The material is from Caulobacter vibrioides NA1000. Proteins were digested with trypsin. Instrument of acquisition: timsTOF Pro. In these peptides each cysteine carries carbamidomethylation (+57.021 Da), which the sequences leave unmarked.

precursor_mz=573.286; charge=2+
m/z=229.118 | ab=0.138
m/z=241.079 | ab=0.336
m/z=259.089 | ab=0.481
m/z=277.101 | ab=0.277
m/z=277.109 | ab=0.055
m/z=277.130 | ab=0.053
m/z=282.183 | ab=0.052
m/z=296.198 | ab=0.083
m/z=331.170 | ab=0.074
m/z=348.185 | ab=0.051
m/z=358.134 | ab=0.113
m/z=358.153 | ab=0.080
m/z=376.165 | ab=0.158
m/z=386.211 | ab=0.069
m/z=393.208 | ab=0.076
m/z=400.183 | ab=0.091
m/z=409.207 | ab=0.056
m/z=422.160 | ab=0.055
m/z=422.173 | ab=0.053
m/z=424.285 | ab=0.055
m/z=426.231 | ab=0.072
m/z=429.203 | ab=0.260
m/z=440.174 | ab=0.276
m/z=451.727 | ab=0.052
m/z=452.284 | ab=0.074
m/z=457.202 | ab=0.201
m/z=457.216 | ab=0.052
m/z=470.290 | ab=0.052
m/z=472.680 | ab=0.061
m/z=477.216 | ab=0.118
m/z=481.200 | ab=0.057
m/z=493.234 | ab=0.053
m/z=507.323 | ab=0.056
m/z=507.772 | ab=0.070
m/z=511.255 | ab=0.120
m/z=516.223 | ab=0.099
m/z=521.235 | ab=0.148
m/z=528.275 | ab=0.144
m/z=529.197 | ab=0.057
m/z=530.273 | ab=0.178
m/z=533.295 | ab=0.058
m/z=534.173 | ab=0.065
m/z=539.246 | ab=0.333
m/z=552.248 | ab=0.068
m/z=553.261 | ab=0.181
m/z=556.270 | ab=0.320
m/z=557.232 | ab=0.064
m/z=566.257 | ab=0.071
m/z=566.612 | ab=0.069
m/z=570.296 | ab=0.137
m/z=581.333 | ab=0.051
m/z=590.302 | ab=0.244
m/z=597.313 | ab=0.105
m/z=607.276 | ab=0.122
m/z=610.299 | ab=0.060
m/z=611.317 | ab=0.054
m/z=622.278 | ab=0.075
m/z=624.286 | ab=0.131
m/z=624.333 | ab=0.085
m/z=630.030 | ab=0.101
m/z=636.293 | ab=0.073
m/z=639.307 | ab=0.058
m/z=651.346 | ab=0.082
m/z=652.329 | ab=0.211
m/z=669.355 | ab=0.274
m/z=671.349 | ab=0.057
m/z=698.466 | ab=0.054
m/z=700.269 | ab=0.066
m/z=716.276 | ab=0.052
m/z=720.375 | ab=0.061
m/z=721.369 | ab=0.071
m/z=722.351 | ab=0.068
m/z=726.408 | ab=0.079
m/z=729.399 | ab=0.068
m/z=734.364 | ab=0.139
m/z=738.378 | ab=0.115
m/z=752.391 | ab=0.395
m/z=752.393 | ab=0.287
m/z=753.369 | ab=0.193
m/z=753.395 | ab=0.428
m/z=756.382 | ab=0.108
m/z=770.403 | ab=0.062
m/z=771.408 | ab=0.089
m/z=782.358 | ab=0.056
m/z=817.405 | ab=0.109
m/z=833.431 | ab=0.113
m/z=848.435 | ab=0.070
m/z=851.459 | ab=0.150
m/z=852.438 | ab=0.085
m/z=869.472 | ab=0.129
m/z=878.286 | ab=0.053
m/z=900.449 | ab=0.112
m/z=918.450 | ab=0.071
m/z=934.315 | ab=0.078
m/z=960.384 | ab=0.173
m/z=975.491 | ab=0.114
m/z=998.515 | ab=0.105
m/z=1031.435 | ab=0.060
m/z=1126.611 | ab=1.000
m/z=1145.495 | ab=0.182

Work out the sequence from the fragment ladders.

The 2+ precursor ion, m/z 573.286, has neutral mass 1144.557 Da.

y ladder (C-terminus first), start = water + proton (19.018):
y2 277.101: +258.083 = a gap consistent with E + E
y4 477.216: +200.115 = possibly L/I + S, or T + V (order not shown)
y5 590.302: +113.086 = L/I
Taking the last y ion from MH+ leaves 555.26 = an unread stretch

Reading the b ions from the N-terminus, with a proton (1.007) as the start:
b? 400.183: +399.176 = an unread stretch
b? 457.202: +57.019 = G
b? 556.270: +99.068 = V
b? 669.355: +113.085 = L/I
b? 770.403: +101.048 = T
b? 869.472: +99.069 = V
b? 998.515: +129.043 = E
The gap from the last b ion to the whole peptide (MH+, less water) is 129.04, which corresponds to E

These steps get as far as {399.176}GVLTVEE, leaving the gaps open. Any L could be I.

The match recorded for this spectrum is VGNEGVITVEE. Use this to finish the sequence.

- VGNE: calculated 399.175, observed 399.176
Peptide mass: 1144.561 Da (calculated).

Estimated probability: 99%
Labelled peaks: y2-H2O 259.09 | y2 277.10 | internal GNEG 358.13 | b4 400.18 | b5-NH3 440.17 | b5 457.20 | y4 477.22 | a6 528.28 | b6-NH3 539.25 | b6 556.27 | y5 590.30 | b7-H2O 651.35 | b7-NH3 652.33 | b7 669.36 | b8-H2O 752.39 | b8-NH3 753.37 | b8 770.40 | b9-H2O 851.46 | b9-NH3 852.44 | b9 869.47 | b10 998.52